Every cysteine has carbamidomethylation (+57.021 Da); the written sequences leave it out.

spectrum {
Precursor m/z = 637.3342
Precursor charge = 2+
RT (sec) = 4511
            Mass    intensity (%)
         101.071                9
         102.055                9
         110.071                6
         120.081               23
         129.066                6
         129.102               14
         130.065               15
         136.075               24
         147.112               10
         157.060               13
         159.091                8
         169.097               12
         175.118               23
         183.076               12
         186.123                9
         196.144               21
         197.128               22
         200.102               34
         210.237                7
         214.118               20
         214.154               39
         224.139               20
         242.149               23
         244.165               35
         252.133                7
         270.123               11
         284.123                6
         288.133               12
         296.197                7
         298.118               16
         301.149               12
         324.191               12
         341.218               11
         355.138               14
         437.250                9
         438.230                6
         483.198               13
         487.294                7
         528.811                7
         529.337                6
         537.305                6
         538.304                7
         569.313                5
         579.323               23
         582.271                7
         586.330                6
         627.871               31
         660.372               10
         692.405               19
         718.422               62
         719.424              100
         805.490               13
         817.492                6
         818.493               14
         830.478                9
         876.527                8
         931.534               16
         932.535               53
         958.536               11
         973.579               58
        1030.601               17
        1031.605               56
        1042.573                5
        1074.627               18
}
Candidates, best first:
#1 EWGAGLMATIPK (90%)
Modified residues: none
Monoisotopic mass: 1272.6536 Da
Error: +0.2 ppm
Matched intensity: 15%
Protein: ADP-ribosylhydrolase ARH1 (LOC116298878, A0A6P8I7S4)
Observed mass: 1272.654 Da
Stretches of unproven order: E1-W2, G3-A4, G5-L6, A8-I10
Peak identities: a1 = 102.055 | y1-18 = 129.102 | y1 = 147.112 | immonium W = 159.091 | y2 = 244.165 | a2 = 288.133 | b2-18 = 298.118 | b3-18 = 355.138 | b5-18 = 483.198 | y5 = 529.337 | y6 = 660.372 | y8 = 830.478 | y10 = 958.536
Another precursor seems to contribute: QLVNVPSFIVR (2+), giving y1 = 175.118 | b2 = 242.149 | b3 = 341.218 | y6 = 718.422 | y7 = 817.492 | y8 = 931.534 | y9 = 1030.601

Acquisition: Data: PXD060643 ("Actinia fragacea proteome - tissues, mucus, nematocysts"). Biological source: Actinia fragacea. Sample conditions: material: nematocysts; extract: SDT buffer protein extract, trypsin digest. The digest was prepared with trypsin. The mass spectrometer was Q Exactive HF.